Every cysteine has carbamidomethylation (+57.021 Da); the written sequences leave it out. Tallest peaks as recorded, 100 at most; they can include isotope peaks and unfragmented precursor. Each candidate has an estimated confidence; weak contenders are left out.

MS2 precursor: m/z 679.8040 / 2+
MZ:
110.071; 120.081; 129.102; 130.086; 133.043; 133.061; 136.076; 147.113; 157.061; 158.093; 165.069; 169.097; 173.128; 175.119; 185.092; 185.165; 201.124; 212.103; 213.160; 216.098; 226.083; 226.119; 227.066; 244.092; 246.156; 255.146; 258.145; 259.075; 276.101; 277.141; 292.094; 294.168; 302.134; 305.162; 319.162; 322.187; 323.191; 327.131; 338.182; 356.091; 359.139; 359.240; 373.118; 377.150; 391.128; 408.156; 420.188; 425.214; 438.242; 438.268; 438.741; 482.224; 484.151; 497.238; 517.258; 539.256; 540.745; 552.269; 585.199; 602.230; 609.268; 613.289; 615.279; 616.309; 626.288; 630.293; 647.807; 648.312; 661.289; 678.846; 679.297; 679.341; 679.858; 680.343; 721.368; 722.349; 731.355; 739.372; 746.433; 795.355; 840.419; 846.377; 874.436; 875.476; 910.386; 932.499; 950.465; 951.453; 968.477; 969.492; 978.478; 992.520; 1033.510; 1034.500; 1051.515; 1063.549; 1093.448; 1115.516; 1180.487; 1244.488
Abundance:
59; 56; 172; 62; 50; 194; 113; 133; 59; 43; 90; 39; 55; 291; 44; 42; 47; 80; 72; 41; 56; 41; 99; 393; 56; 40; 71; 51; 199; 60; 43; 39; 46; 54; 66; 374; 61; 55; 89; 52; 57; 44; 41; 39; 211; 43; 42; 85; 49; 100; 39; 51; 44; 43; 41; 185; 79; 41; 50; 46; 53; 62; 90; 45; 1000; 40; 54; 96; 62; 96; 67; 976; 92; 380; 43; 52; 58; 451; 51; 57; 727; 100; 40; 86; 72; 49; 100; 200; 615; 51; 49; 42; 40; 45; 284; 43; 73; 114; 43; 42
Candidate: DQM(+15.99)QTISNSYR, secure
Theoretical neutral mass: 1357.5932 Da; Matched intensity: 50%; Bond coverage: 9 of 10; Source protein: Cas scaffolding protein family member 4 (CASS4, Q9NQ75); Protein positions: 518-528; Organism: Homo sapiens; Measured neutral mass: 1357.593 Da; Order not fixed by the main ion series: D1-Q2
Explained peaks: 175.119 [y1]; 338.182 [y2]; 425.214 [y3]; 539.256 [y4]; 626.288 [y5]; 739.372 [y6]; 840.419 [y7]; 968.477 [y8]; 1115.516 [y9]; 244.092 [b2]; 391.128 [b3]; 158.093 [y1-NH3]; 609.268 [y5-NH3]; 721.368 [y6-H2O]; 722.349 [y6-NH3]; 950.465 [y8-H2O]; 951.453 [y8-NH3]; 1051.515 [y9-CH4SO]; 613.289 [y10-H2O++]; 226.083 [b2-H2O]; 227.066 [b2-NH3]; 327.131 [b3-CH4SO]; 373.118 [b3-H2O]; 216.098 [a2]; 647.807 [parent-CH4SO++]; 173.128 [internal IS-CO]; 201.124 [internal IS]; 276.101 [internal QM(+15.99)]; 359.139 [internal M(+15.99)QT-H2O]; 377.150 [internal M(+15.99)QT]; 136.076 [imm(Y)]

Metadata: The origin of the sample is Homo sapiens. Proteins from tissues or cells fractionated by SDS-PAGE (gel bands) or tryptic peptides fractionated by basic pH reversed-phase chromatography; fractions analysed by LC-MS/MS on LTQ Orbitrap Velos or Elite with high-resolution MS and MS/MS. Recorded for this sample: clinical group: histologically normal; time: adult; material: platelets; extract: SDS-PAGE gel protein fractionation; method: gel fractionation, LTQ Orbitrap Elite; fraction: 06. The digest was prepared with trypsin. The fragmentation method was HCD.